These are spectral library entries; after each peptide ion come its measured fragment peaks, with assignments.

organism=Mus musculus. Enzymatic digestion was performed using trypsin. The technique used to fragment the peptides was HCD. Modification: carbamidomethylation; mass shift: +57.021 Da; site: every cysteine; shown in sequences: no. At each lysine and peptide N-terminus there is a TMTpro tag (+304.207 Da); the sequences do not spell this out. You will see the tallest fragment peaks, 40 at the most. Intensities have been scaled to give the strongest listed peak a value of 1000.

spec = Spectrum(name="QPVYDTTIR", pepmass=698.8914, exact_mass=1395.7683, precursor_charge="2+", productMz=[136.076, 169.134, 175.119, 200.139, 230.170, 271.177, 305.214, 322.241, 405.278, 433.273, 446.272, 475.218, 490.298, 537.284, 546.289, 629.394, 676.879, 689.887, 690.377, 768.387, 792.457, 907.484, 947.481, 964.509, 1091.567, 1109.580, 1164.603, 1167.609, 1218.613, 1221.620, 1222.637, 1224.637, 1234.644, 1235.639, 1236.640, 1239.650, 1240.654, 1241.658, 1264.635, 1265.639], intensity=[50, 61, 310, 98, 75, 75, 109, 43, 156, 752, 58, 48, 780, 47, 68, 127, 62, 120, 73, 55, 58, 348, 41, 969, 63, 62, 69, 92, 108, 41, 45, 42, 141, 676, 1000, 364, 379, 479, 45, 55], ann=["imm Y", "", "y1", "", "", "y2-NH3", "whole tag", "", "a1", "b1", "", "PVYD internal", "y4", "", "", "b3", "", "precursor-H2O 2+", "precursor-NH3 2+", "y6", "b4", "b5", "y8-NH3", "y8", "b7-H2O", "b7", "", "", "", "", "", "", "", "", "", "", "", "", "", ""])
Confidence: 99%

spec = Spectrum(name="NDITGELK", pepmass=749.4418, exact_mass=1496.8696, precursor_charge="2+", productMz=[175.119, 230.170, 233.180, 305.214, 419.257, 451.320, 534.285, 564.405, 605.305, 631.409, 638.347, 647.368, 676.342, 740.436, 794.473, 805.435, 823.426, 851.516, 861.422, 894.467, 934.480, 964.600, 1047.564, 1079.628, 1193.667, 1265.706, 1268.716, 1319.723, 1335.751, 1336.627, 1336.744, 1337.623, 1337.744, 1338.625, 1339.753, 1340.753, 1341.634, 1342.638, 1342.762, 1343.643], intensity=[297, 222, 124, 140, 125, 365, 599, 251, 98, 97, 74, 252, 74, 153, 102, 97, 99, 331, 145, 114, 448, 282, 301, 109, 135, 94, 136, 152, 103, 79, 574, 381, 1000, 483, 382, 493, 229, 265, 480, 326], ann=["", "", "", "whole tag", "b1", "y1", "b2", "y2", "", "", "", "b3", "", "precursor-H2O 2+", "", "b5", "", "y5", "", "", "b6", "y6", "b7", "y7", "", "", "", "", "", "", "", "", "", "", "", "", "", "", "", ""])
Confidence: 99%

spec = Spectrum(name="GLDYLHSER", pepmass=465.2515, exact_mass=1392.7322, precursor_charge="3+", productMz=[136.076, 150.128, 166.096, 175.119, 179.048, 210.160, 235.111, 238.155, 253.122, 264.630, 278.160, 305.214, 307.165, 321.209, 328.166, 333.209, 362.236, 368.747, 370.243, 376.251, 391.193, 435.283, 450.317, 451.320, 475.320, 489.336, 528.253, 555.313, 563.401, 590.347, 641.336, 674.434, 677.411, 692.444, 725.416, 736.485, 753.410, 804.399, 866.494, 919.423], intensity=[511, 220, 99, 201, 76, 1000, 73, 80, 473, 246, 171, 73, 207, 377, 103, 57, 88, 65, 89, 60, 264, 690, 155, 195, 101, 75, 505, 123, 137, 612, 141, 67, 81, 467, 55, 55, 407, 66, 131, 65], ann=["imm Y", "", "", "y1", "", "", "", "", "", "y4 2+", "", "whole tag", "", "", "", "", "b1", "", "", "", "y3", "", "", "", "b2", "", "y4", "", "", "b3", "y5", "", "", "", "a4", "", "b4", "y6", "b5", "y7"])
Confidence: 99%

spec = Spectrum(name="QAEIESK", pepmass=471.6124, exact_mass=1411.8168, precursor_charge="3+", productMz=[168.113, 171.076, 194.647, 197.128, 199.071, 201.087, 215.139, 226.163, 230.170, 233.179, 243.134, 252.659, 269.680, 305.214, 316.190, 317.180, 388.287, 405.278, 433.273, 451.320, 476.315, 487.284, 504.310, 520.342, 537.350, 538.352, 569.798, 591.320, 605.316, 605.358, 631.374, 632.350, 633.352, 649.384, 667.394, 718.442, 746.437, 762.469, 780.479, 875.479], intensity=[19, 43, 17, 44, 30, 50, 60, 31, 24, 15, 60, 16, 61, 44, 26, 32, 19, 19, 224, 297, 16, 32, 283, 20, 22, 542, 26, 21, 30, 88, 16, 41, 1000, 142, 294, 31, 198, 15, 54, 33], ann=["", "", "", "", "", "AE internal", "EI-CO internal", "y1 2+", "", "", "EI internal", "", "y2 2+", "whole tag", "", "", "", "a1", "b1", "y1", "a2", "b2-NH3", "b2", "y2-H2O", "", "y2", "", "", "", "a3", "", "", "b3", "y3-H2O", "y3", "a4", "b4", "y4-H2O", "y4", "b5"])
Confidence: 99%

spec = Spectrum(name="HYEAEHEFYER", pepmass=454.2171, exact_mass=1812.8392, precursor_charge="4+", productMz=[120.081, 136.076, 175.119, 197.104, 199.111, 207.643, 221.640, 231.113, 260.232, 265.118, 267.109, 290.159, 293.113, 304.161, 305.214, 348.512, 352.195, 357.843, 367.693, 392.263, 403.211, 414.278, 440.699, 442.273, 467.225, 467.733, 475.320, 522.265, 536.262, 540.741, 596.258, 600.783, 605.262, 614.293, 686.794, 725.326, 743.335, 805.417, 880.393, 934.458], intensity=[208, 1000, 313, 63, 179, 724, 233, 85, 97, 112, 78, 324, 115, 138, 137, 62, 98, 62, 178, 401, 240, 134, 160, 491, 389, 227, 65, 84, 150, 105, 135, 66, 91, 648, 100, 75, 413, 63, 126, 265], ann=["imm F", "imm Y", "y1", "", "", "", "b1 2+", "", "", "YE-CO internal", "EH internal", "", "YE internal", "y2", "whole tag", "", "", "b6 3+", "b3 2+", "", "b4 2+", "a1", "y6 2+", "b1", "y3", "b5 2+", "", "", "b6 2+", "y8 2+", "y9-H2O 2+", "b7 2+", "y9 2+", "y4", "y10 2+", "y5-H2O", "y5", "b4", "y6", "b5"])
Confidence: 99%